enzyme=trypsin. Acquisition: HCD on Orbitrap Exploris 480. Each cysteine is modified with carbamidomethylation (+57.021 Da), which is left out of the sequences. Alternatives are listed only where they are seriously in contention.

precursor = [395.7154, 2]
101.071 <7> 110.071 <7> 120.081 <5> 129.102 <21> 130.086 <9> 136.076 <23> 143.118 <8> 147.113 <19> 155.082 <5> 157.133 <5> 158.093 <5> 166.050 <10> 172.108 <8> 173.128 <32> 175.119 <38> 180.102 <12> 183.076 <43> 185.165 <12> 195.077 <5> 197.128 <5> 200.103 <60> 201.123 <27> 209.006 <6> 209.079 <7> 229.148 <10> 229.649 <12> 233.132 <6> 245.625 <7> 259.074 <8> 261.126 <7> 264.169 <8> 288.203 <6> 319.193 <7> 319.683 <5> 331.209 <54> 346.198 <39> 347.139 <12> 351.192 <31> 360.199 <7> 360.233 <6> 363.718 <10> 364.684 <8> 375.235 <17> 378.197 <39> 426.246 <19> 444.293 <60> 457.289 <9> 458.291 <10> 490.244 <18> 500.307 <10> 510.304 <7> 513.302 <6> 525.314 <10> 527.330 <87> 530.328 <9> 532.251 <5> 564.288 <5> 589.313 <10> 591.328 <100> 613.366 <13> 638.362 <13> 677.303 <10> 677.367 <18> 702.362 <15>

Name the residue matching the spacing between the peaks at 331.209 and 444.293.
A difference of 113.084 is observed; it matches leucine or isoleucine (L/I), residue mass 113.084.

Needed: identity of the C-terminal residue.
Arginine, written R.

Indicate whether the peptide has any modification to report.
Affirmative: oxidation on M3.

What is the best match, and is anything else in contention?
AQM[Oxidation]IGVR (high)

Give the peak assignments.
mz,ion
101.071,Q immonium
158.093,y1-NH3
172.108,a2
175.119,y1
183.076,b2-NH3
200.103,b2
331.209,y3
347.139,b3
360.199,y6²⁺
363.718,prec-CH4SO²⁺
444.293,y4
527.330,y5-CH4SO
591.328,y5
702.362,y6-NH3